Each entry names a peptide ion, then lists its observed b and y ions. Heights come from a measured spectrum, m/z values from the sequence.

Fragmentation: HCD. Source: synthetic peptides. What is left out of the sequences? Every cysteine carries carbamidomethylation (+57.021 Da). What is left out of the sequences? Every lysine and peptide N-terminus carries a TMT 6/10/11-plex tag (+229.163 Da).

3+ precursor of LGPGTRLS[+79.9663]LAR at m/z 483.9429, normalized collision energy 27
BEGIN PEAKS
175.119: 1.00 y1,
246.156: 0.32 y2,
343.254: 0.13 b1,
359.240: 0.83 y3,
400.276: 0.26 b2,
406.253: 0.96 b6 2+,
462.795: 0.60 b7 2+,
526.238: 0.18 y4,
546.294: 0.15 b8 2+,
554.350: 0.58 b4,
602.836: 0.05 b9 2+,
638.355: 0.45 b10 2+,
655.398: 0.06 b5
END PEAKS

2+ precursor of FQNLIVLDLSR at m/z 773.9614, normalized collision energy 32
BEGIN PEAKS
175.119: 0.29 y1,
375.235: 1.00 y3,
377.239: 0.29 b1,
505.297: 0.14 b2,
619.340: 0.14 b3,
732.424: 0.29 b4,
845.508: 0.43 b5,
944.577: 0.29 b6,
1042.625: 0.14 y9,
1170.684: 0.29 y10,
1172.688: 0.71 b8
END PEAKS

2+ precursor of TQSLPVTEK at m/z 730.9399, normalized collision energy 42
BEGIN PEAKS
331.218: 0.33 b1,
376.276: 0.67 y1,
459.276: 0.43 b2,
505.318: 0.21 y2,
546.308: 1.00 b3,
606.366: 0.45 y3,
659.393: 0.54 b4,
705.434: 0.09 y4,
756.445: 0.08 b5,
802.487: 0.83 y5,
855.514: 0.10 b6,
915.571: 0.08 y6,
1002.603: 0.09 y7,
1085.604: 0.05 b8
END PEAKS